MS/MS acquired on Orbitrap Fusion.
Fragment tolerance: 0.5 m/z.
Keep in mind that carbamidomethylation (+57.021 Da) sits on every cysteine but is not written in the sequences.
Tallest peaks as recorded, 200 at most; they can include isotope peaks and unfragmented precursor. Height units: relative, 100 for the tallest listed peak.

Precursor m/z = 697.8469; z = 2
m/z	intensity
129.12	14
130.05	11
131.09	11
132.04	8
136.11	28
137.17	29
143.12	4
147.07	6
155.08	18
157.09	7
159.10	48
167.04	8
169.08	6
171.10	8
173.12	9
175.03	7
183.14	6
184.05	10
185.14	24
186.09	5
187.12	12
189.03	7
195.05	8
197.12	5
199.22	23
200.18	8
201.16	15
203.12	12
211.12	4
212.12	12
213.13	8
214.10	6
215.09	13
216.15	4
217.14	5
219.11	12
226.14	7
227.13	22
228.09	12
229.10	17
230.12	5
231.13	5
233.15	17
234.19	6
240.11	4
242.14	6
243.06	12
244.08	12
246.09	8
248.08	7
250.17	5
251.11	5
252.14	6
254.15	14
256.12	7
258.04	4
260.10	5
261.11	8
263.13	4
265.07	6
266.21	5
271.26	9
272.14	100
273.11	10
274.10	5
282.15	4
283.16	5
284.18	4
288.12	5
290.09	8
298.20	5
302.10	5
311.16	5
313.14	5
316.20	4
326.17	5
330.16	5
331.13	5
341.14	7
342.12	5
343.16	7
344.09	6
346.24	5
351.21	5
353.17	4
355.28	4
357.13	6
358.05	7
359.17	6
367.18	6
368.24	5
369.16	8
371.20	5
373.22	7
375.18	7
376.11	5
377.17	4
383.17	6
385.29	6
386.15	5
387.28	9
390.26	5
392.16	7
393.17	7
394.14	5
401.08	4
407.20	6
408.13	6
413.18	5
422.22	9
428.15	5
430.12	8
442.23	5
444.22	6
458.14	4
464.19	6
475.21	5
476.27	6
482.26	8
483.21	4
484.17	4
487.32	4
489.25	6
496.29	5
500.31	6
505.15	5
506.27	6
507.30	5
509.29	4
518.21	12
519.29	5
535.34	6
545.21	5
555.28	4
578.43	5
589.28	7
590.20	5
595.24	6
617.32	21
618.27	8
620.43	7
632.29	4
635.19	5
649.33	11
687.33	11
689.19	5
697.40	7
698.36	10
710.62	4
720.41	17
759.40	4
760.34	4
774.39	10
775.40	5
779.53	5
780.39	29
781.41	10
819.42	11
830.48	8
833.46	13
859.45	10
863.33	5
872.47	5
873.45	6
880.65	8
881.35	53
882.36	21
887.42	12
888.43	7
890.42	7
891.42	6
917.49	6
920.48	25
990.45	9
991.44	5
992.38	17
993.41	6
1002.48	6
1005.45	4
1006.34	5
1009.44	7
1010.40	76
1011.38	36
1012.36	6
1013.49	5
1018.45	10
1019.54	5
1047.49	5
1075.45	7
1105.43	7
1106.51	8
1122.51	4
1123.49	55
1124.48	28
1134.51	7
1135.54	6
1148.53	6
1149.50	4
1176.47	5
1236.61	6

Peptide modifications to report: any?
Yep: a heavy SILAC label on R12.

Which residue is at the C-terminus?
Arginine (R).

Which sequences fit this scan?
SAIIETYVMDSR[Label:13C(6)15N(4)] [0.99]

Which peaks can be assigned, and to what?
272.14 y2 or b3; 1010.40 y8; 1123.49 y9; 881.35 y7; 159.10 b2; 1011.38 y8 isotope; 780.39 y6; 1124.48 y9 isotope; 136.11 Y immonium; 185.14 y1; 617.32 y5; 882.36 y7 isotope; 992.38 y8-H2O; 254.15 b3-H2O or y2-H2O; 518.21 y4; 859.45 b8-H2O; 781.41 y6 isotope; 990.45 b9-H2O; 387.28 y3; 369.16 y3-H2O; 618.27 y5 isotope; 385.29 b4; 367.18 b4-H2O; 1236.61 y10; 519.29 y4 isotope; 863.33 y7-H2O; 496.29 b5-H2O; 991.44 b9-H2O isotope; 760.34 b7-H2O

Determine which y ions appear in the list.
y1, y3, y4, y5, y6, y7, y8, y9 and y10.

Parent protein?
GRIP1-associated protein 1 (GRIPAP1, Q4V328), residues 747 to 758.